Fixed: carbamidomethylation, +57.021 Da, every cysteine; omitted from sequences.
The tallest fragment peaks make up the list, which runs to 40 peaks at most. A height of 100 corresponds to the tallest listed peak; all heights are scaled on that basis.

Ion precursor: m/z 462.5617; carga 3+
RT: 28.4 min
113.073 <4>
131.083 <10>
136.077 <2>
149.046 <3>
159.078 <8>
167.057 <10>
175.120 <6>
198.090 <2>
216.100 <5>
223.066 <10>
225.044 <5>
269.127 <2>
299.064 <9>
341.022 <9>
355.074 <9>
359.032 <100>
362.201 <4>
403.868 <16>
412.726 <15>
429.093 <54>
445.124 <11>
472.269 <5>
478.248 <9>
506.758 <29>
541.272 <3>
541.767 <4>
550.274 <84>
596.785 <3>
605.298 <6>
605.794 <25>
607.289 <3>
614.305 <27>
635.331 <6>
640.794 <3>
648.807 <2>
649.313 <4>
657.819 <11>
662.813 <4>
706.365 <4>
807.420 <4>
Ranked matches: {"ASQSGMTAYGTRR": "almost certain"}
Formula: C55H92N20O20S
Error: +8.3 ppm
Intensity explained: 52%
Stretches of unproven order: A8-R12
What each peak is:
550.274: y10^2+
506.758: y9^2+
614.305: y11^2+
605.794: y11-NH3^2+
412.726: y7^2+
657.819: y12^2+
131.083: a2
478.248: y8^2+
159.078: b2
605.298: y11-H2O^2+
175.120: y1
635.331: y5-NH3
216.100: SQ internal
472.269: y4-NH3
706.365: y6-NH3
362.201: y6^2+
807.420: y7-NH3
541.767: y10-NH3^2+
649.313: y12-NH3^2+
541.272: y10-H2O^2+
198.090: SQ-H2O internal
136.077: imm. Y
269.127: b3-H2O

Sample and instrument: Sample from Homo sapiens. Fragmented by HCD.